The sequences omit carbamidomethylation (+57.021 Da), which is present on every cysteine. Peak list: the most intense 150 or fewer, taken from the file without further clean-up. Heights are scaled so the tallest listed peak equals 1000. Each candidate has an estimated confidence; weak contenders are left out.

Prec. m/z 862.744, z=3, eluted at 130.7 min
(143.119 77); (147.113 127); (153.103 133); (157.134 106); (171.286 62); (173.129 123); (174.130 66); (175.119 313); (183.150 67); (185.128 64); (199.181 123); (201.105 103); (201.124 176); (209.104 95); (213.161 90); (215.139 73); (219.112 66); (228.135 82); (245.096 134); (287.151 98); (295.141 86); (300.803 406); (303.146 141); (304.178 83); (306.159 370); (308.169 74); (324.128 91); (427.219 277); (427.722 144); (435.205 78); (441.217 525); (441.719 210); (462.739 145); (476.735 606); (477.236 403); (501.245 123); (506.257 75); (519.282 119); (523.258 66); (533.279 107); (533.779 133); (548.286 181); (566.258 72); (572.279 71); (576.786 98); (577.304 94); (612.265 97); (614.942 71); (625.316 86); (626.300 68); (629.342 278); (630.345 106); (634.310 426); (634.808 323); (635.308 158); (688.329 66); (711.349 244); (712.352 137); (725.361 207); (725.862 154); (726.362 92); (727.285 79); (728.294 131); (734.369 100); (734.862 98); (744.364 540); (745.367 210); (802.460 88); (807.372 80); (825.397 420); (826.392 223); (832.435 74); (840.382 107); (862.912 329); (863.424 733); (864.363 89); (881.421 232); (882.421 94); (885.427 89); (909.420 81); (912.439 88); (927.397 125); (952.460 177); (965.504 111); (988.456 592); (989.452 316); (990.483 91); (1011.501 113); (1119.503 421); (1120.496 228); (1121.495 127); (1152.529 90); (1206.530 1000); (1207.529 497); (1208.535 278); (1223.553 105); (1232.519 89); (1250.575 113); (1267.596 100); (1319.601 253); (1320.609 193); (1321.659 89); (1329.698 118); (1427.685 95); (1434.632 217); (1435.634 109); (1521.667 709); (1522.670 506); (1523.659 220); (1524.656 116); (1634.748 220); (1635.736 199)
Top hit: FRIPDDHAISDLSMYNYIEMR
Chance of being right: 99%
Mods: none
Molecular formula: C114H172N30O35S2
Monoisotopic mass: 2585.2043 Da
Backbone bonds with an ion: 17 of 20
From protein: Kynurenine 3-monooxygenase (Kmo, O88867)
Observed mass: 2585.210 Da
Stretches of unproven order: F1-R2, I3-D5
Fragment annotation: y1+ 175.119; y2+ 306.159; y3+ 435.205; y4+ 548.286; y5+ 711.349; y6+ 825.397; y7+ 988.456; y8+ 1119.503; y9+ 1206.530; y10+ 1319.601; y11+ 1434.632; y12+ 1521.667; y13+ 1634.748; b2+ 304.178; b5+ 629.342; b6+ 744.364; b7+ 881.421; b7++ 441.217; b8+ 952.460; b8++ 476.735; b9++ 533.279; b10++ 576.786; b11+ 1267.596; b11++ 634.310; b13++ 734.369; y6-H2O+ 807.372; b2-NH3+ 287.151; b11-NH3+ 1250.575; b13-H2O++ 725.361; internal-AI-CO 157.134; internal-IS-CO 173.129; internal-AI 185.128; internal-IS 201.124; internal-HA 209.104; internal-DHA 324.128; b7++ isotope 441.719; b8++ isotope 477.236; b9++ isotope 533.779; b5+ isotope 630.345; b11++ isotope 634.808; b11++ 2nd isotope 635.308; y5+ isotope 712.352; b13-H2O++ isotope 725.862; b13-H2O++ 2nd isotope 726.362; b6+ isotope 745.367; b7+ isotope 882.421; y7+ isotope 989.452; y8+ isotope 1120.496; y8+ 2nd isotope 1121.495; y9+ isotope 1207.529; y9+ 2nd isotope 1208.535; y10+ isotope 1320.609; y11+ isotope 1435.634; y12+ isotope 1522.670

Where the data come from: Sampled organism(s): Rattus norvegicus. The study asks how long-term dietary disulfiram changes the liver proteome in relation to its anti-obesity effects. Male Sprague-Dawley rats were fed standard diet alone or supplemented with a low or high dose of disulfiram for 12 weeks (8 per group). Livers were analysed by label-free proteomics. Conditions of this sample: strain: Sprague-Dawley; material: liver; treatment: none (standard diet alone); dose: 0 mg/kg body weight; medium: standard diet; time: 12 weeks. The digestion used trypsin. Instrument: Q Exactive; fragmentation: HCD.